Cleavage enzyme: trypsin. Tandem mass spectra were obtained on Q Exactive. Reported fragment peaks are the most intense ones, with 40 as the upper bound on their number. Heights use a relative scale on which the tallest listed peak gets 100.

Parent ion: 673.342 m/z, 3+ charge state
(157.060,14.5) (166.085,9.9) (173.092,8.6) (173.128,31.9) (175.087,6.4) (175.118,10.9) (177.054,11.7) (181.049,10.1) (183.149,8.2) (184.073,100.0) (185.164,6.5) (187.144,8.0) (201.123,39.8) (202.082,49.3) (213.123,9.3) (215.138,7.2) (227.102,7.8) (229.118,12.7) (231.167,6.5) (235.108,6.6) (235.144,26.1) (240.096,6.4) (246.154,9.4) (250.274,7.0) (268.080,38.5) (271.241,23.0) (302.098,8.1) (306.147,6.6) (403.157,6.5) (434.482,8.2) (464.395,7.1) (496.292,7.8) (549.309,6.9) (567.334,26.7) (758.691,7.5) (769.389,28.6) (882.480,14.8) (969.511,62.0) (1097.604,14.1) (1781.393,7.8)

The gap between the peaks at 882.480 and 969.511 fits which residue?
The peaks are 87.031 apart, matching serine (S) with residue mass 87.032.

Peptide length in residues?
A total of 19 residues.

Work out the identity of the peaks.
175.118 y1+ | 246.154 y2+ | 496.292 y4+ | 567.334 y5+ | 769.389 y7+ | 882.480 y8+ | 969.511 y9+ | 1097.604 y10+ | 549.309 y10++ | 202.082 b2+ | 184.073 b2-H2O+ | 173.092 internal TA | 173.128 internal SL-CO | 201.123 internal SL | 229.118 internal DL | 302.098 internal ADD | 306.147 internal FGT

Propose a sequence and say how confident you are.
  SNFGTADDLKSLSDALHAR	almost certain, 99%

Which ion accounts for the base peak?
The peak at m/z 184.073 is assigned to b2-H2O+, which represents the first 2 residues (SN), charge 1+ after loss of water.

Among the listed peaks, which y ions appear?
y1, y2, y4, y5, y7, y8, y9 and y10.

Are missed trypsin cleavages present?
1: after K10.